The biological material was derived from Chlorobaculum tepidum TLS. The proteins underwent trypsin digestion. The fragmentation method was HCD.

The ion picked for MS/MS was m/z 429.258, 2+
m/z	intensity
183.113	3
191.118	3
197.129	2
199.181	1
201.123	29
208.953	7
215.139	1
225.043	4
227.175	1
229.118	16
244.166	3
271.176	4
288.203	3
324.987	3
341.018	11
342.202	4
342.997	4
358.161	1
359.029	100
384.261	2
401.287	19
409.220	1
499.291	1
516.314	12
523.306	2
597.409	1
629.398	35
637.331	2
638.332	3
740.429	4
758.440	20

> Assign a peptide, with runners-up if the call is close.
VELDLLR
Certainty: very high, 99%

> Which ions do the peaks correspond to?
629.40 (y5), 201.12 (a2), 758.44 (y6), 401.29 (y3), 229.12 (b2), 516.31 (y4), 271.18 (y2-NH3), 740.43 (y6-H2O), 342.20 (b3), 288.20 (y2), 384.26 (y3-NH3), 358.16 (internal-ELD), 227.18 (internal-LL), 199.18 (internal-LL-CO), 499.29 (y4-NH3)

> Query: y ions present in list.
y2, y3, y4, y5 and y6.

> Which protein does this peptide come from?
Exonuclease SbcC (sbcC, Q8KDA7), residues 507 to 513.